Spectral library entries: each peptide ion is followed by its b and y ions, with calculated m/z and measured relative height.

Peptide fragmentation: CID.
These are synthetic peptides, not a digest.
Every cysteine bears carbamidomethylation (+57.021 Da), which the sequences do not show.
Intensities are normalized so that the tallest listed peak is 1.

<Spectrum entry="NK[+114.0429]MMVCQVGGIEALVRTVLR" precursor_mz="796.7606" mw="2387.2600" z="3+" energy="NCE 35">
<ions>
<p moz="322.714" abundance="0.04" annotation="y(5)^2+"/>
<p moz="357.188" abundance="0.35" annotation="b(2)"/>
<p moz="372.248" abundance="0.01" annotation="y(6)^2+"/>
<p moz="428.790" abundance="0.02" annotation="y(7)^2+"/>
<p moz="439.688" abundance="0.02" annotation="b(6)^2+"/>
<p moz="464.309" abundance="0.07" annotation="y(8)^2+"/>
<p moz="488.319" abundance="0.25" annotation="y(4)"/>
<p moz="528.830" abundance="0.36" annotation="y(9)^2+"/>
<p moz="553.251" abundance="0.02" annotation="b(8)^2+"/>
<p moz="581.762" abundance="0.01" annotation="b(9)^2+"/>
<p moz="585.372" abundance="0.04" annotation="y(10)^2+"/>
<p moz="610.273" abundance="0.02" annotation="b(10)^2+"/>
<p moz="613.883" abundance="0.13" annotation="y(11)^2+"/>
<p moz="619.269" abundance="0.14" annotation="b(4)"/>
<p moz="642.393" abundance="0.39" annotation="y(12)^2+"/>
<p moz="644.420" abundance="0.04" annotation="y(5)"/>
<p moz="666.815" abundance="0.04" annotation="b(11)^2+"/>
<p moz="691.928" abundance="0.33" annotation="y(13)^2+"/>
<p moz="718.337" abundance="0.18" annotation="b(5)"/>
<p moz="731.336" abundance="0.04" annotation="b(12)^2+"/>
<p moz="743.489" abundance="0.02" annotation="y(6)"/>
<p moz="755.957" abundance="0.14" annotation="y(14)^2+"/>
<p moz="766.855" abundance="0.04" annotation="b(13)^2+"/>
<p moz="835.972" abundance="0.81" annotation="y(15)^2+"/>
<p moz="856.573" abundance="0.01" annotation="y(7)"/>
<p moz="878.368" abundance="0.06" annotation="b(6)"/>
<p moz="885.506" abundance="0.74" annotation="y(16)^2+"/>
<p moz="927.610" abundance="0.04" annotation="y(8)"/>
<p moz="950.981" abundance="1.00" annotation="b(16)^2+"/>
<p moz="1001.505" abundance="0.01" annotation="b(17)^2+"/>
<p moz="1006.427" abundance="0.04" annotation="b(7)"/>
<p moz="1016.547" abundance="0.06" annotation="y(18)^2+"/>
<p moz="1051.039" abundance="0.01" annotation="b(18)^2+"/>
<p moz="1056.652" abundance="0.02" annotation="y(9)"/>
<p moz="1105.495" abundance="0.06" annotation="b(8)"/>
<p moz="1107.581" abundance="0.05" annotation="b(19)^2+"/>
<p moz="1137.616" abundance="0.02" annotation="y(19)^2+"/>
<p moz="1162.517" abundance="0.01" annotation="b(9)"/>
</ions>
</Spectrum>

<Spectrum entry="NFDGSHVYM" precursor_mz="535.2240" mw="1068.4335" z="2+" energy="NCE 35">
<ions>
<p moz="262.119" abundance="0.28" annotation="b(2)"/>
<p moz="275.128" abundance="0.02" annotation="y(4)^2+"/>
<p moz="313.122" abundance="0.30" annotation="y(2)"/>
<p moz="329.633" abundance="0.03" annotation="b(6)^2+"/>
<p moz="347.155" abundance="0.02" annotation="y(6)^2+"/>
<p moz="377.146" abundance="0.10" annotation="b(3)"/>
<p moz="379.167" abundance="0.05" annotation="b(7)^2+"/>
<p moz="404.668" abundance="0.09" annotation="y(7)^2+"/>
<p moz="412.190" abundance="0.07" annotation="y(3)"/>
<p moz="434.167" abundance="0.10" annotation="b(4)"/>
<p moz="460.698" abundance="0.80" annotation="b(8)^2+"/>
<p moz="478.203" abundance="0.49" annotation="y(8)^2+"/>
<p moz="521.199" abundance="0.16" annotation="b(5)"/>
<p moz="549.249" abundance="0.07" annotation="y(4)"/>
<p moz="636.281" abundance="0.11" annotation="y(5)"/>
<p moz="658.258" abundance="0.15" annotation="b(6)"/>
<p moz="693.302" abundance="0.23" annotation="y(6)"/>
<p moz="757.326" abundance="0.32" annotation="b(7)"/>
<p moz="808.329" abundance="1.00" annotation="y(7)"/>
<p moz="920.390" abundance="0.38" annotation="b(8)"/>
<p moz="955.398" abundance="0.03" annotation="y(8)"/>
</ions>
</Spectrum>

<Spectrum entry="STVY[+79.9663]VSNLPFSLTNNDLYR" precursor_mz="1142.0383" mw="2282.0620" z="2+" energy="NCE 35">
<ions>
<p moz="451.266" abundance="0.02" annotation="y(3)"/>
<p moz="531.185" abundance="0.03" annotation="b(4)"/>
<p moz="566.293" abundance="0.03" annotation="y(4)"/>
<p moz="630.253" abundance="0.04" annotation="b(5)"/>
<p moz="680.336" abundance="0.04" annotation="y(5)"/>
<p moz="717.286" abundance="0.01" annotation="b(6)"/>
<p moz="794.379" abundance="0.07" annotation="y(6)"/>
<p moz="827.415" abundance="0.01" annotation="y(14)^2+"/>
<p moz="831.328" abundance="0.04" annotation="b(7)"/>
<p moz="895.427" abundance="0.22" annotation="y(7)"/>
<p moz="944.412" abundance="0.40" annotation="b(8)"/>
<p moz="998.464" abundance="0.05" annotation="y(16)^2+"/>
<p moz="1008.511" abundance="0.07" annotation="y(8)"/>
<p moz="1041.465" abundance="0.01" annotation="b(9)"/>
<p moz="1047.998" abundance="0.03" annotation="y(17)^2+"/>
<p moz="1095.543" abundance="0.14" annotation="y(9)"/>
<p moz="1188.534" abundance="0.05" annotation="b(10)"/>
<p moz="1242.611" abundance="0.02" annotation="y(10)"/>
<p moz="1275.566" abundance="0.02" annotation="b(11)"/>
<p moz="1339.664" abundance="1.00" annotation="y(11)"/>
<p moz="1388.650" abundance="0.04" annotation="b(12)"/>
<p moz="1452.748" abundance="0.13" annotation="y(12)"/>
<p moz="1489.697" abundance="0.01" annotation="b(13)"/>
<p moz="1566.791" abundance="0.05" annotation="y(13)"/>
<p moz="1603.740" abundance="0.01" annotation="b(14)"/>
<p moz="1653.823" abundance="0.13" annotation="y(14)"/>
<p moz="1752.891" abundance="0.04" annotation="y(15)"/>
</ions>
</Spectrum>

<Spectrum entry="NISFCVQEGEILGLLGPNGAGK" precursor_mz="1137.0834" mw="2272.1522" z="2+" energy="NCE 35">
<ions>
<p moz="543.289" abundance="0.19" annotation="y(6)"/>
<p moz="600.310" abundance="1.00" annotation="y(7)"/>
<p moz="622.265" abundance="0.02" annotation="b(5)"/>
<p moz="713.394" abundance="0.41" annotation="y(8)"/>
<p moz="721.334" abundance="0.10" annotation="b(6)"/>
<p moz="826.478" abundance="0.25" annotation="y(9)"/>
<p moz="849.392" abundance="0.05" annotation="b(7)"/>
<p moz="883.500" abundance="0.97" annotation="y(10)"/>
<p moz="906.470" abundance="0.03" annotation="y(18)^2+"/>
<p moz="978.435" abundance="0.14" annotation="b(8)"/>
<p moz="980.004" abundance="0.17" annotation="y(19)^2+"/>
<p moz="996.584" abundance="0.65" annotation="y(11)"/>
<p moz="1023.520" abundance="0.26" annotation="y(20)^2+"/>
<p moz="1035.456" abundance="0.08" annotation="b(9)"/>
<p moz="1109.668" abundance="0.64" annotation="y(12)"/>
<p moz="1164.499" abundance="0.17" annotation="b(10)"/>
<p moz="1238.710" abundance="0.02" annotation="y(13)"/>
<p moz="1277.583" abundance="0.29" annotation="b(11)"/>
<p moz="1295.732" abundance="0.35" annotation="y(14)"/>
<p moz="1390.667" abundance="0.49" annotation="b(12)"/>
<p moz="1424.774" abundance="0.39" annotation="y(15)"/>
<p moz="1447.689" abundance="0.07" annotation="b(13)"/>
<p moz="1552.833" abundance="0.37" annotation="y(16)"/>
<p moz="1560.773" abundance="0.38" annotation="b(14)"/>
<p moz="1651.901" abundance="0.13" annotation="y(17)"/>
<p moz="1673.857" abundance="0.99" annotation="b(15)"/>
<p moz="1730.878" abundance="0.17" annotation="b(16)"/>
<p moz="1811.932" abundance="0.10" annotation="y(18)"/>
<p moz="1941.974" abundance="0.08" annotation="b(18)"/>
<p moz="1959.000" abundance="0.02" annotation="y(19)"/>
</ions>
</Spectrum>

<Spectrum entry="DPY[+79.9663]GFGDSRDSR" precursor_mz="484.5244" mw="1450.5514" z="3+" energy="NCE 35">
<ions>
<p moz="175.119" abundance="0.01" annotation="y(1)"/>
<p moz="213.087" abundance="0.01" annotation="b(2)"/>
<p moz="262.151" abundance="0.32" annotation="y(2)"/>
<p moz="310.659" abundance="1.00" annotation="y(5)^2+"/>
<p moz="368.173" abundance="0.03" annotation="y(6)^2+"/>
<p moz="377.178" abundance="0.02" annotation="y(3)"/>
<p moz="396.683" abundance="0.14" annotation="y(7)^2+"/>
<p moz="456.117" abundance="0.03" annotation="b(3)"/>
<p moz="470.218" abundance="0.08" annotation="y(8)^2+"/>
<p moz="498.728" abundance="0.15" annotation="y(9)^2+"/>
<p moz="513.138" abundance="0.02" annotation="b(4)"/>
<p moz="538.198" abundance="0.03" annotation="b(9)^2+"/>
<p moz="595.711" abundance="0.24" annotation="b(10)^2+"/>
<p moz="620.311" abundance="0.20" annotation="y(5)"/>
<p moz="660.207" abundance="0.03" annotation="b(5)"/>
<p moz="668.770" abundance="0.02" annotation="y(11)^2+"/>
<p moz="717.228" abundance="0.03" annotation="b(6)"/>
<p moz="735.338" abundance="0.04" annotation="y(6)"/>
<p moz="832.255" abundance="0.31" annotation="b(7)"/>
</ions>
</Spectrum>

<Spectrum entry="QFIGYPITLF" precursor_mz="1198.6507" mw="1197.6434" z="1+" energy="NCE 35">
<ions>
<p moz="380.218" abundance="0.02" annotation="y(3)"/>
<p moz="389.218" abundance="0.01" annotation="b(3)"/>
<p moz="446.240" abundance="0.03" annotation="b(4)"/>
<p moz="493.302" abundance="0.02" annotation="y(4)"/>
<p moz="590.355" abundance="0.69" annotation="y(5)"/>
<p moz="609.303" abundance="0.10" annotation="b(5)"/>
<p moz="706.356" abundance="0.04" annotation="b(6)"/>
<p moz="753.418" abundance="0.06" annotation="y(6)"/>
<p moz="810.440" abundance="0.08" annotation="y(7)"/>
<p moz="819.440" abundance="0.15" annotation="b(7)"/>
<p moz="920.488" abundance="0.19" annotation="b(8)"/>
<p moz="923.524" abundance="0.10" annotation="y(8)"/>
<p moz="1033.572" abundance="1.00" annotation="b(9)"/>
</ions>
</Spectrum>

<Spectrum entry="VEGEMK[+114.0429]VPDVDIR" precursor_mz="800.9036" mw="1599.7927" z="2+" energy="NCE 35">
<ions>
<p moz="288.203" abundance="0.16" annotation="y(2)"/>
<p moz="403.230" abundance="0.05" annotation="y(3)"/>
<p moz="415.182" abundance="0.03" annotation="b(4)"/>
<p moz="502.298" abundance="0.10" annotation="y(4)"/>
<p moz="528.296" abundance="0.03" annotation="y(8)^2+"/>
<p moz="546.223" abundance="0.04" annotation="b(5)"/>
<p moz="593.816" abundance="0.06" annotation="y(9)^2+"/>
<p moz="617.325" abundance="0.04" annotation="y(5)"/>
<p moz="658.337" abundance="0.02" annotation="y(10)^2+"/>
<p moz="686.848" abundance="0.18" annotation="y(11)^2+"/>
<p moz="714.378" abundance="1.00" annotation="y(6)"/>
<p moz="751.369" abundance="0.04" annotation="y(12)^2+"/>
<p moz="788.361" abundance="0.15" annotation="b(6)"/>
<p moz="813.446" abundance="0.27" annotation="y(7)"/>
<p moz="887.429" abundance="0.65" annotation="b(7)"/>
<p moz="984.482" abundance="0.01" annotation="b(8)"/>
<p moz="1055.584" abundance="0.12" annotation="y(8)"/>
<p moz="1099.509" abundance="0.04" annotation="b(9)"/>
<p moz="1186.625" abundance="0.07" annotation="y(9)"/>
<p moz="1198.577" abundance="0.06" annotation="b(10)"/>
<p moz="1313.604" abundance="0.12" annotation="b(11)"/>
<p moz="1426.688" abundance="0.02" annotation="b(12)"/>
</ions>
</Spectrum>

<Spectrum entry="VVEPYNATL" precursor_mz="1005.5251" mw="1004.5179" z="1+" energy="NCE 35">
<ions>
<p moz="588.303" abundance="0.03" annotation="b(5)"/>
<p moz="678.346" abundance="1.00" annotation="y(6)"/>
<p moz="702.346" abundance="0.10" annotation="b(6)"/>
<p moz="773.383" abundance="0.47" annotation="b(7)"/>
<p moz="807.388" abundance="0.27" annotation="y(7)"/>
<p moz="874.430" abundance="0.37" annotation="b(8)"/>
</ions>
</Spectrum>

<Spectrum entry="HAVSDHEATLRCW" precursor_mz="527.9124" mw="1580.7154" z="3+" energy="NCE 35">
<ions>
<p moz="205.097" abundance="0.03" annotation="y(1)"/>
<p moz="209.103" abundance="0.25" annotation="b(2)"/>
<p moz="308.172" abundance="0.06" annotation="b(3)"/>
<p moz="324.148" abundance="0.60" annotation="b(6)^2+"/>
<p moz="365.128" abundance="0.12" annotation="y(2)"/>
<p moz="368.184" abundance="0.02" annotation="y(5)^2+"/>
<p moz="388.670" abundance="0.99" annotation="b(7)^2+"/>
<p moz="395.204" abundance="0.01" annotation="b(4)"/>
<p moz="424.188" abundance="0.55" annotation="b(8)^2+"/>
<p moz="468.224" abundance="0.02" annotation="y(7)^2+"/>
<p moz="474.712" abundance="0.12" annotation="b(9)^2+"/>
<p moz="510.231" abundance="0.42" annotation="b(5)"/>
<p moz="521.229" abundance="0.10" annotation="y(3)"/>
<p moz="536.753" abundance="0.24" annotation="y(8)^2+"/>
<p moz="594.267" abundance="0.04" annotation="y(9)^2+"/>
<p moz="609.305" abundance="0.10" annotation="b(11)^2+"/>
<p moz="634.313" abundance="0.24" annotation="y(4)"/>
<p moz="637.783" abundance="0.13" annotation="y(10)^2+"/>
<p moz="647.290" abundance="0.17" annotation="b(6)"/>
<p moz="687.317" abundance="0.82" annotation="y(11)^2+"/>
<p moz="689.320" abundance="0.19" annotation="b(12)^2+"/>
<p moz="722.836" abundance="0.62" annotation="y(12)^2+"/>
<p moz="735.361" abundance="0.59" annotation="y(5)"/>
<p moz="806.398" abundance="1.00" annotation="y(6)"/>
<p moz="935.440" abundance="0.32" annotation="y(7)"/>
</ions>
</Spectrum>

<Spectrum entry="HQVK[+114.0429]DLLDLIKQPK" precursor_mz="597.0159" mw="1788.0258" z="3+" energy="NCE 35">
<ions>
<p moz="183.100" abundance="0.06" annotation="b(3)^2+"/>
<p moz="186.616" abundance="0.03" annotation="y(3)^2+"/>
<p moz="244.166" abundance="0.32" annotation="y(2)"/>
<p moz="250.663" abundance="0.03" annotation="y(4)^2+"/>
<p moz="266.125" abundance="0.18" annotation="b(2)"/>
<p moz="304.169" abundance="0.04" annotation="b(4)^2+"/>
<p moz="307.205" abundance="0.01" annotation="y(5)^2+"/>
<p moz="361.683" abundance="0.10" annotation="b(5)^2+"/>
<p moz="363.747" abundance="0.38" annotation="y(6)^2+"/>
<p moz="365.193" abundance="0.23" annotation="b(3)"/>
<p moz="372.224" abundance="0.32" annotation="y(3)"/>
<p moz="418.225" abundance="0.13" annotation="b(6)^2+"/>
<p moz="421.261" abundance="0.38" annotation="y(7)^2+"/>
<p moz="474.767" abundance="0.17" annotation="b(7)^2+"/>
<p moz="477.803" abundance="0.38" annotation="y(8)^2+"/>
<p moz="500.319" abundance="0.77" annotation="y(4)"/>
<p moz="532.280" abundance="0.50" annotation="b(8)^2+"/>
<p moz="534.345" abundance="0.94" annotation="y(9)^2+"/>
<p moz="588.822" abundance="0.49" annotation="b(9)^2+"/>
<p moz="591.858" abundance="0.07" annotation="y(10)^2+"/>
<p moz="607.331" abundance="0.10" annotation="b(4)"/>
<p moz="613.403" abundance="0.65" annotation="y(5)"/>
<p moz="645.364" abundance="0.21" annotation="b(10)^2+"/>
<p moz="712.927" abundance="0.10" annotation="y(11)^2+"/>
<p moz="722.358" abundance="0.65" annotation="b(5)"/>
<p moz="726.487" abundance="0.46" annotation="y(6)"/>
<p moz="762.461" abundance="0.65" annotation="y(12)^2+"/>
<p moz="773.441" abundance="0.74" annotation="b(12)^2+"/>
<p moz="821.967" abundance="0.13" annotation="b(13)^2+"/>
<p moz="826.491" abundance="0.43" annotation="y(13)^2+"/>
<p moz="835.442" abundance="0.29" annotation="b(6)"/>
<p moz="841.514" abundance="1.00" annotation="y(7)"/>
<p moz="948.526" abundance="0.14" annotation="b(7)"/>
<p moz="954.598" abundance="0.16" annotation="y(8)"/>
<p moz="1063.553" abundance="0.17" annotation="b(8)"/>
<p moz="1067.682" abundance="0.02" annotation="y(9)"/>
<p moz="1176.637" abundance="0.07" annotation="b(9)"/>
<p moz="1182.709" abundance="0.02" annotation="y(10)"/>
<p moz="1289.721" abundance="0.08" annotation="b(10)"/>
</ions>
</Spectrum>

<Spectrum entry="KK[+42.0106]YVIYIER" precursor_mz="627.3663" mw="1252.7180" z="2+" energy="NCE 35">
<ions>
<p moz="299.208" abundance="0.17" annotation="b(2)"/>
<p moz="304.162" abundance="0.03" annotation="y(2)"/>
<p moz="417.246" abundance="0.08" annotation="y(3)"/>
<p moz="462.271" abundance="0.06" annotation="b(3)"/>
<p moz="561.340" abundance="0.07" annotation="b(4)"/>
<p moz="563.319" abundance="0.18" annotation="y(8)^2+"/>
<p moz="580.309" abundance="0.25" annotation="y(4)"/>
<p moz="674.424" abundance="0.10" annotation="b(5)"/>
<p moz="693.393" abundance="0.29" annotation="y(5)"/>
<p moz="792.461" abundance="0.37" annotation="y(6)"/>
<p moz="837.487" abundance="0.06" annotation="b(6)"/>
<p moz="950.571" abundance="0.05" annotation="b(7)"/>
<p moz="955.525" abundance="1.00" annotation="y(7)"/>
<p moz="1079.614" abundance="0.08" annotation="b(8)"/>
<p moz="1125.630" abundance="0.66" annotation="y(8)"/>
</ions>
</Spectrum>